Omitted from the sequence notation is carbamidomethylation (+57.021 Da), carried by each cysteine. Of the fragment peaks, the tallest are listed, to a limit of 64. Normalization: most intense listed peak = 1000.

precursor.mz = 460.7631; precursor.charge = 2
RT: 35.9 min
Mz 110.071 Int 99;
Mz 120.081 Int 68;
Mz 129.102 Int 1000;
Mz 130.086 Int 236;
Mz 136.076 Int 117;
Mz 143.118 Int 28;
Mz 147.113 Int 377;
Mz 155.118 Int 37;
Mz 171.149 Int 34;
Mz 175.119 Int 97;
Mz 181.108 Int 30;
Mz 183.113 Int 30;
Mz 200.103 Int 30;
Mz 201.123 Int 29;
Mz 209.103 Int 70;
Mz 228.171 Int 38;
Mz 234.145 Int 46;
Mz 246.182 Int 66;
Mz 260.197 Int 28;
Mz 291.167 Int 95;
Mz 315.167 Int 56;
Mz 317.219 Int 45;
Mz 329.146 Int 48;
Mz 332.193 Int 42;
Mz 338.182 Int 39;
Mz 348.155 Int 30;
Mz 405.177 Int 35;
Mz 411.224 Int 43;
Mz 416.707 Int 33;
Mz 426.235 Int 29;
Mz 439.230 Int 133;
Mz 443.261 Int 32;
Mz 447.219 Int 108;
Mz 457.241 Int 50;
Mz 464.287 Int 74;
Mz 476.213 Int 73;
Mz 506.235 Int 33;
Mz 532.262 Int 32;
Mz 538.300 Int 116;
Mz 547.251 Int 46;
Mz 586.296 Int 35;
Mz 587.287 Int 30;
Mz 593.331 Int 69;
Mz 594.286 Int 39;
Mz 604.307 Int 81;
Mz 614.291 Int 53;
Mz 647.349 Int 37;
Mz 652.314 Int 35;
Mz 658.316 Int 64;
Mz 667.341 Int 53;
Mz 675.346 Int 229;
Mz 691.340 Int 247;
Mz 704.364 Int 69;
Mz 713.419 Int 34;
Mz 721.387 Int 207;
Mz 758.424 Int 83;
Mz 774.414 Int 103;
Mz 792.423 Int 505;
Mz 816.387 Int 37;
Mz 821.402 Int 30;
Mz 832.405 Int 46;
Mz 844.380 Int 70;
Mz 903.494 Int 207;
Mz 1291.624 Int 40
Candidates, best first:
1. KAQEFAVK (prob. 99%)
Chemical formula: C42H69N11O12; Theoretical neutral mass: 919.5127 Da; Share of listed intensity explained: 62%; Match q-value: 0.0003; Observed mass: 919.512 Da
Annotated peaks:
- immonium F, 120.081
- y1-H2O, 129.102
- y1-NH3, 130.086
- y1, 147.113
- b2-NH3, 183.113
- y2-H2O, 228.171
- y2, 246.182
- y3, 317.219
- AQE internal, 329.146
- EFA internal, 348.155
- QEF internal, 405.177
- b4-H2O, 439.230
- b4, 457.241
- y4, 464.287
- AQEF internal, 476.213
- b5-H2O, 586.296
- b5-NH3, 587.287
- y5, 593.331
- b5, 604.307
- a6, 647.349
- b6-NH3, 658.316
- b6, 675.346
- y6-NH3, 704.364
- y6, 721.387
- b7, 774.414
- y7, 792.423
Likely co-fragmented peptide: AQREETEVTYR [z=3] - y1 175.119, b2 200.103, y2 338.182, y4 538.300, b5 614.291, y5 667.341, b7 844.380

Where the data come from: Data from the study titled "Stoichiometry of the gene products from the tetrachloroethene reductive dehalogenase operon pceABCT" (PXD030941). Protease for the digest: trypsin. Spectra were acquired on Orbitrap Exploris 480.